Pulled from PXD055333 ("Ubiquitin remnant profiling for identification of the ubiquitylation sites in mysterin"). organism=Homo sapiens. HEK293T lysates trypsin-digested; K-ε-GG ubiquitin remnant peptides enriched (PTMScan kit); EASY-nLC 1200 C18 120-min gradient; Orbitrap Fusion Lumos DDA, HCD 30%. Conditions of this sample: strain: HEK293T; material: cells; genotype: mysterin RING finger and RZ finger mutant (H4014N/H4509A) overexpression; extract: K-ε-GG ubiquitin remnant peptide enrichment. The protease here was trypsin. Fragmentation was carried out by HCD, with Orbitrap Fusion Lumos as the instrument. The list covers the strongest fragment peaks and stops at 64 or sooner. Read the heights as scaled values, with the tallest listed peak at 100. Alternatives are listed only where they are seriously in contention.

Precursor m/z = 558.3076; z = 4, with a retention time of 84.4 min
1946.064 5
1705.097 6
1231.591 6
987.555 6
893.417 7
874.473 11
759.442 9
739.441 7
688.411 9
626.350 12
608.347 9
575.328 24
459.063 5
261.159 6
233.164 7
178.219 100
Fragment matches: y4 (575.328); b6-18 (608.347); b6 (626.350); y5 (688.411); b7 (739.441); y6 (759.442); y7 (874.473); y8 (987.555)
Hits: {"EKAPSIIFIDELDAIGTK(+114.04)R": "90%"}
Modifications: a diglycine remnant of ubiquitin on K18 | Molecular formula: C99H164N26O32 | Source protein: 26S proteasome regulatory subunit 6A (PSMC3, P17980) | Taxon: Homo sapiens | Observed mass: 2229.201 Da | Order not shown by the fragments: E1-I6, F8-E11, G16-R19